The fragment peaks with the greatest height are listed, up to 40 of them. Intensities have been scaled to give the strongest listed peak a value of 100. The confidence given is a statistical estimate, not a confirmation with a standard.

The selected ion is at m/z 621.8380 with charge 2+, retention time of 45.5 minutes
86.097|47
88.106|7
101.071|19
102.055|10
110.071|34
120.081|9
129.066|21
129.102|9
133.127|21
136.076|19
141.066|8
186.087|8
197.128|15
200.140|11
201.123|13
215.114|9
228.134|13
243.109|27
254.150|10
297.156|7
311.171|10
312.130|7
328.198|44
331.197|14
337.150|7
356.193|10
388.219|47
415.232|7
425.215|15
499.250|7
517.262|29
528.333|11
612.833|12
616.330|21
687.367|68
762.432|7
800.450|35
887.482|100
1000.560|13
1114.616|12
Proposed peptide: GAGGLSIAVEGPSK
Estimated confidence: 99%
Next best: none
PTMs: none
Molecular formula: C53H91N15O19
Error: -0.1 ppm
Intensity explained: 76%
Residues the ladder does not order: G1-A2, P12-K14
Peak identities:
| m/z | ion |
|---|---|
| 86.097 | immonium L/I |
| 101.071 | a2 |
| 102.055 | immonium E |
| 129.066 | b2 |
| 129.102 | y1-18 |
| 186.087 | b3 |
| 201.123 | int. LS |
| 215.114 | a4 |
| 228.134 | int. GGL |
| 243.109 | b4 |
| 328.198 | a5 |
| 331.197 | y3 |
| 356.193 | b5 |
| 388.219 | y4 |
| 425.215 | b6-18 |
| 499.250 | y5-18 |
| 517.262 | y5 |
| 612.833 | precursor-18^2+ |
| 616.330 | y6 |
| 687.367 | y7 |
| 800.450 | y8 |
| 887.482 | y9 |
| 1000.560 | y10 |
| 1114.616 | y12 |

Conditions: This one is from Homo sapiens. Experimental condition: strain: HCA2-hTert; material: primary fibroblasts; genotype: wild type; treatment: heavy SILAC labeling (13C6 Arg, 13C6 Lys); time: 4 days of labeling; medium: SILAC MEM with 15% dialyzed FBS; setting: confluent quiescent culture; fraction: 4. Precursor fragmentation: HCD.